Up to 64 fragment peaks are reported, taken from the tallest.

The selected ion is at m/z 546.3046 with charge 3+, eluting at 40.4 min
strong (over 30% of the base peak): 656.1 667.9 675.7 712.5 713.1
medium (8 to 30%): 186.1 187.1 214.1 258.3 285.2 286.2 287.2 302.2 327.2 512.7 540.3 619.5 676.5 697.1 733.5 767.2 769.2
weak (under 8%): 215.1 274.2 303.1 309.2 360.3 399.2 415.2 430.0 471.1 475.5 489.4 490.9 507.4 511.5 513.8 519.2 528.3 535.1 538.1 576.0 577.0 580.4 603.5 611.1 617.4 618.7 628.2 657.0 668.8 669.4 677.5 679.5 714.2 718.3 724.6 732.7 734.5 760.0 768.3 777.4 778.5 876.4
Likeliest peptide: NVLC[Carbamidomethyl]LGHILAADGRK (confidence 0.99)
Theoretical neutral mass: 1635.8879 Da | Precursor error: +2.5 ppm | Share of listed intensity explained: 41% | Backbone bonds with an ion: 7 of 14 | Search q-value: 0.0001
Fragment ions: {"712.5": "y13++", "667.9": "b13++", "656.1": "y12++", "286.2": "y2-NH3+", "186.1": "a2+", "214.1": "b2+", "540.3": "p-H2O+++", "327.2": "b3+", "285.2": "y2-H2O+", "360.3": "y3+", "576.0": "y11++", "617.4": "y6+", "528.3": "y5-H2O+", "490.9": "y9++"}

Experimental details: In terms of species, the sample is from Cutibacterium granulosum DSM 20700. Digest: trypsin. Instrument: Orbitrap Fusion Lumos (fragmentation by CID). Fragment masses are of low resolution, good to about 0.5 m/z.